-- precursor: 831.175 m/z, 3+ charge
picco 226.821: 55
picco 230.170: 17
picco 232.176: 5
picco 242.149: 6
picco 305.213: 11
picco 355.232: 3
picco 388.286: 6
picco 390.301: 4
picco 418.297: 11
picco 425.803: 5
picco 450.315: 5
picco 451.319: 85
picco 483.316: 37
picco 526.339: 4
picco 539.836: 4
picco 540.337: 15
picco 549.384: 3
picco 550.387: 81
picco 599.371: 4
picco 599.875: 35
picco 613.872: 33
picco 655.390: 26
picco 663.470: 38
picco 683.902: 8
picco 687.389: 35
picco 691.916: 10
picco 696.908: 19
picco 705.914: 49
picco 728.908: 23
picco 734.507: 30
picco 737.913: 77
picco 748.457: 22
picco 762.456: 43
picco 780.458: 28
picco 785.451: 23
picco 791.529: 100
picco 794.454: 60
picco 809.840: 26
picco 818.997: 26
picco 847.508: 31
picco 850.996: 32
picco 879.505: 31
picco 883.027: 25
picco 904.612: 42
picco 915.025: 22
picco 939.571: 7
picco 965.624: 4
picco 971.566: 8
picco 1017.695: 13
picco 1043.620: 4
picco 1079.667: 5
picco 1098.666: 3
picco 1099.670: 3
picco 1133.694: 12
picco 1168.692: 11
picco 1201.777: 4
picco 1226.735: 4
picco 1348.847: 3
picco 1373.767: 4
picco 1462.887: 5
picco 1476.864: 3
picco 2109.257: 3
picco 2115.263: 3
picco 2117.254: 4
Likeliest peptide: (tmtpro)-LK(tmtpro)DNFM(ox)TLLGAIVK(tmtpro)
Reliability: almost certain
Mods: a TMTpro tag on the N-terminus, a TMTpro tag on K2, oxidation on M6 and a TMTpro tag on K14
Molecular formula: C96[13C]21H198N20[15N]6O29S
Explained intensity: 65%
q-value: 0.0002
From protein: Large ribosomal subunit protein uL1 (rplA, Q6MJ04)
Residues: 183-196
Observed mass: 2490.503 Da
Fragment annotation: [(451.32, "y1"), (550.39, "y2"), (663.47, "y3"), (734.51, "y4"), (791.53, "y5"), (904.61, "y6"), (1017.70, "y7"), (418.30, "b1"), (425.80, "b2^2+"), (965.62, "b3"), (483.32, "b3^2+"), (1079.67, "b4"), (540.34, "b4^2+"), (1226.74, "b5"), (613.87, "b5^2+"), (1373.77, "b6"), (687.39, "b6^2+"), (737.91, "b7^2+"), (794.45, "b8^2+"), (851.00, "b9^2+"), (879.51, "b10^2+"), (915.03, "b11^2+"), (971.57, "b12^2+"), (1201.78, "y9-CH4SO"), (1348.85, "y10-CH4SO"), (1462.89, "y11-CH4SO"), (728.91, "b7-H2O^2+"), (785.45, "b8-H2O^2+"), (390.30, "a1"), (809.84, "precursor-CH4SO^3+"), (242.15, "LGA internal"), (355.23, "LLGA internal"), (305.21, "whole tag")]

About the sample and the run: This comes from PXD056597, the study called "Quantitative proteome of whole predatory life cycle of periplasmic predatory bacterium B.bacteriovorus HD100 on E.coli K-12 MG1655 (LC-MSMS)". The sample comes from Bdellovibrio bacteriovorus HD100. Sample conditions: strain: HD100 and K-12 MG1655; material: cell pellet; genotype: wild type; medium: Ca/HEPES buffer. The protease used was trypsin. The instrument in this experiment was Orbitrap Fusion Lumos.